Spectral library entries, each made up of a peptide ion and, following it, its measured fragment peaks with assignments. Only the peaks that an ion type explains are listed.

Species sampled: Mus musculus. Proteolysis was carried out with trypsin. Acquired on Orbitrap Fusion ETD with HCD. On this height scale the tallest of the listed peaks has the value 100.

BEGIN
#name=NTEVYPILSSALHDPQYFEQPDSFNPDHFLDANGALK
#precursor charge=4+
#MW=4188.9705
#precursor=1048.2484
M/Z|intensity|Ion
120.081|7|immonium F
129.102|7|y1-H2O
130.086|5|y1-NH3
136.076|17|immonium Y
147.113|10|y1
183.149|18|internal PI-CO
188.103|21|a2
198.087|19|b2-H2O
199.071|13|b2-NH3
201.123|7|internal LS
211.144|18|internal PI
213.087|6|internal DP
216.098|100|b2
226.119|6|internal PQ
229.119|9|internal EV
231.098|9|internal TE
253.094|7|internal HD
260.197|11|y2
261.124|5|internal YP
300.121|6|internal PDS
324.229|11|internal PIL
327.131|32|b3-H2O
328.117|9|b3-NH3
330.167|9|internal TEV
345.141|61|b3
374.209|5|internal YPI
388.257|11|y4
389.184|5|internal PQY
416.216|6|a4
426.200|18|b4-H2O
427.187|14|b4-NH3
444.211|44|b4
502.300|7|y5
543.292|6|y10^2
569.332|9|internal PILSSA
573.338|26|y6
589.264|9|b5-H2O
607.276|6|b5
649.334|12|y12^2
688.365|12|y7
706.361|10|y13^2
793.358|6|internal PQYFEQ
801.452|14|y8
823.406|14|y15^2
929.447|26|y17^2
929.948|34|y17^2 M+1
948.518|15|y9
984.967|11|y18-NH3^2
999.517|11|b9-H2O
1058.494|7|y28^3
1085.579|19|y10
1131.543|6|y20^2
1195.252|16|y32^3
1195.584|43|y32^3 M+1
1249.603|7|y33^3
1297.662|32|y12
1317.117|7|y23-NH3^2
1325.630|22|y23^2
1383.141|5|y24^2
1411.717|12|y13
1645.805|5|y15
1857.891|12|y17
1858.889|15|y17 M+1
END
Assignment confidence: 0.99